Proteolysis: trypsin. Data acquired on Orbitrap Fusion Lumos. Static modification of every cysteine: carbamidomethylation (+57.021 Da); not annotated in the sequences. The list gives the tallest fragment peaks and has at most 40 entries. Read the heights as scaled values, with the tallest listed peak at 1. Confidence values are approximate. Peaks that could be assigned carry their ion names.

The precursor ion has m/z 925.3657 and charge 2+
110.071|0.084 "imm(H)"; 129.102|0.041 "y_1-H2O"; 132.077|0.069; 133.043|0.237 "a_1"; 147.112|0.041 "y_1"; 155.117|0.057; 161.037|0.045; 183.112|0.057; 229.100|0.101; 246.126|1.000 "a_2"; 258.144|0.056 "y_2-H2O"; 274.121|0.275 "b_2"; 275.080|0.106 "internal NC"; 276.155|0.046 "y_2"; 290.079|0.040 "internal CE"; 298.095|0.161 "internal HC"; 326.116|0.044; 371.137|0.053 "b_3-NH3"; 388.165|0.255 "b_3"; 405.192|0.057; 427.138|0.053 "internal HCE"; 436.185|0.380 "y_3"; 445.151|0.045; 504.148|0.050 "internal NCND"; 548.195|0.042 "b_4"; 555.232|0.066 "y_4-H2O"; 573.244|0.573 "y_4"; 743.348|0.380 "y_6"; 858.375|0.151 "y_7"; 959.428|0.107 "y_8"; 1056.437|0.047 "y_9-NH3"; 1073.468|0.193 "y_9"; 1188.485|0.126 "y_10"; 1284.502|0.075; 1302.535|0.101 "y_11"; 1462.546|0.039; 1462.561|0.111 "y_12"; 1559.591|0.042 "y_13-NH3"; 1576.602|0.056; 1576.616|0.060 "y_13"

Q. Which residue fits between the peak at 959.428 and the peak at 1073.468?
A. The gap amounts to 114.040; the matching residue is asparagine (N) at residue mass 114.043.

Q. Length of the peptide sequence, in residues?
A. Residue count: 15.

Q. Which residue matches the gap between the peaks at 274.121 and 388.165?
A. gap=114.044; residue=asparagine (N); residue mass=114.043

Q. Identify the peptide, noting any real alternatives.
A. CLNCNDNTDGIHCEK
Est. probability: 99%

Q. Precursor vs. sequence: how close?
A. The error is -1.1 ppm, given a calculated m/z of 925.3667.

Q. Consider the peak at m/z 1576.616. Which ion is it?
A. m/z 1576.616 = y_13; the last 13 residues (NCNDNTDGIHCEK), charge 1+.

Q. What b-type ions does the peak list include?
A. b2, b3 and b4.